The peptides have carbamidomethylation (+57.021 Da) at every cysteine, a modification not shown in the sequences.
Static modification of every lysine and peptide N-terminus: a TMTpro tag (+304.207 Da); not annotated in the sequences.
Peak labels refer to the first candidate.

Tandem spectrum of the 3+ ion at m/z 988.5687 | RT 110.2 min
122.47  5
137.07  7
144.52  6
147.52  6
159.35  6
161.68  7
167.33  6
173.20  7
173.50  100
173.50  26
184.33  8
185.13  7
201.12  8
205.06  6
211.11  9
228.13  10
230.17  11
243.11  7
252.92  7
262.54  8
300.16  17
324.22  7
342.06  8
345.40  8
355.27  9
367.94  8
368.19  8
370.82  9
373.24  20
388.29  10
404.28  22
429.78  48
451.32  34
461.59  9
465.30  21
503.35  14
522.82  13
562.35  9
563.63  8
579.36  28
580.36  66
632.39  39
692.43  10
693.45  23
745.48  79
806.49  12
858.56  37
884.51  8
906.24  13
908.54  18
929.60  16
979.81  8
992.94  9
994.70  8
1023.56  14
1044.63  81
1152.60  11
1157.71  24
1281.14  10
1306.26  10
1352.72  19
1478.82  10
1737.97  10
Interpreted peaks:
| m/z | ion |
|---|---|
| 451.32 | y1 +K |
| 580.36 | y2 +E |
| 693.45 | y3 +I |
| 908.54 | y5 +SQ |
| 1023.56 | y6 +D |
| 1152.60 | y7 +E |
| 1352.72 | y9 +SL |
| 404.28 | b1 +V |
| 503.35 | b2 +V |
| 632.39 | b3 +E |
| 745.48 | b4 +L |
| 858.56 | b5 +L |
| 929.60 | b6 +A |
| 1044.63 | b7 +D |
| 1157.71 | b8 +I |
| 562.35 | y2-H2O |
| 185.13 | int(LA) |
| 201.12 | int(IS) |
| 228.13 | int(VQ) |
| 243.11 | int(QN) |
| 300.16 | int(LAD) |
Shortlist:
* VVELLADIVQNISLEDSQIEK, 99%
Monoisotopic mass: 2962.6724 Da; Error: +4.0 ppm; Explained intensity: 50%; Cleavages seen: 15 of 20; Taxon: Rattus norvegicus; Neutral mass: 2962.684 Da

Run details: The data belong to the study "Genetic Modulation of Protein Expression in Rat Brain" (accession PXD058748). Sample origin: Rattus norvegicus. Recorded for this sample: material: whole brain. The sample was digested using trypsin. For these measurements the instrument was Orbitrap Fusion and fragmentation was done by HCD.